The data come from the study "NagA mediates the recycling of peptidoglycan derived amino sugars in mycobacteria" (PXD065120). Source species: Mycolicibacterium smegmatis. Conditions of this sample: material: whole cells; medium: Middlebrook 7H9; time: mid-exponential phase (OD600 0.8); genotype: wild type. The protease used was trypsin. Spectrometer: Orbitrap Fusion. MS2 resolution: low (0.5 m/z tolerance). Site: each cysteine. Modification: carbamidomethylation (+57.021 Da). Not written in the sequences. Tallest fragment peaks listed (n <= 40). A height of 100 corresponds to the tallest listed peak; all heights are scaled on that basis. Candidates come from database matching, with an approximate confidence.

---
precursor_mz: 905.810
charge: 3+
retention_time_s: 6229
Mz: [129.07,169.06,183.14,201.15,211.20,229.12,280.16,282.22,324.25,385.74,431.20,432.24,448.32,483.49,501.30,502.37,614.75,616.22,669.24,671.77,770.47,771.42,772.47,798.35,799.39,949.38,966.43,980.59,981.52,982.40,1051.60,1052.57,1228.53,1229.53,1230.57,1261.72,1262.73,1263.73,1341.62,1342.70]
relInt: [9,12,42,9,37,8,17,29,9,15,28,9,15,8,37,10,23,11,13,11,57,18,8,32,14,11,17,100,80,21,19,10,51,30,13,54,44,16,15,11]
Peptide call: AAHPYEEPAFDILPLAPIPGDVGIGR (high)
Modified residues: none | Formula: C126H191N31O36 | Calculated mass: 2714.4068 Da | Matched intensity: 72% | Cleavages seen: 13 of 25 | Protein's organism: Mycolicibacterium smegmatis
Peak assignments: {"b3": 280.16, "y8^2": 385.74, "b8^2": 448.32, "y5": 501.30, "y5+i": 502.37, "b11^2": 614.75, "y6": 616.22, "b6": 669.24, "y8": 770.47, "y8+i": 771.42, "b7": 798.35, "b7+i": 799.39, "b9-NH3": 949.38, "b9": 966.43, "y10": 980.59, "y10+i": 981.52, "y11": 1051.60, "y11+i": 1052.57, "b11": 1228.53, "b11+i": 1229.53, "y13": 1261.72, "y13+i": 1262.73, "b12": 1341.62, "b12+i": 1342.70}